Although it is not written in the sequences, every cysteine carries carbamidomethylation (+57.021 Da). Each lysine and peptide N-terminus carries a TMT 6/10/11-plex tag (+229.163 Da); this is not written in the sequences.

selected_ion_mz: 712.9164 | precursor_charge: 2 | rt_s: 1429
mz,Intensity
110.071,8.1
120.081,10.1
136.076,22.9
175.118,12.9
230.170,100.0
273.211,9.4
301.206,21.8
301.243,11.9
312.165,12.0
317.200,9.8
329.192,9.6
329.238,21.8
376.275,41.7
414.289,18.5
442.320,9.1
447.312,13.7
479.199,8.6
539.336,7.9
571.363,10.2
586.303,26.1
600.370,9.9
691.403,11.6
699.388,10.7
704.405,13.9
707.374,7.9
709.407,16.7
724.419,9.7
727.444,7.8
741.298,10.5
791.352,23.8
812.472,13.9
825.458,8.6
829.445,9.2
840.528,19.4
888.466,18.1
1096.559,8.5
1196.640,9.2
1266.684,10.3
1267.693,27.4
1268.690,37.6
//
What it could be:
  ALWTGQYK 99%
Formula: C62[13C]8H107N13[15N]2O16
Calculated mass: 1423.8229 Da
Intensity explained: 39%
Bond coverage: 6 of 7
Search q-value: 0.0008
Species: Gallus gallus
Precursor neutral mass: 1423.818 Da
Residues whose order the peaks leave open: G5-Q6
Labelled peaks: y1 at 376.275, y2 at 539.336, y4 at 724.419, y5 at 825.458, b1 at 301.206, b2 at 414.289, b3 at 600.370, a1 at 273.211, prec-NH3++ at 704.405, imm Y at 136.076, cleaved tag at 230.170

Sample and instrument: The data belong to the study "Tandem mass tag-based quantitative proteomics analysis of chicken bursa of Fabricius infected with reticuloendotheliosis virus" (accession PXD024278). Source organism: Gallus gallus. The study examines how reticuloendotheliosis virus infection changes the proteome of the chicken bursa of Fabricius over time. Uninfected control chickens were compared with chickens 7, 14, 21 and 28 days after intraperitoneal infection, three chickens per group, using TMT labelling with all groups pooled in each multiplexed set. Recorded for this sample: strain: specific-pathogen-free chicken; material: bursa of Fabricius; fraction: 5. The peptides result from digestion with trypsin. Instrument = Q Exactive Plus; fragmentation = HCD.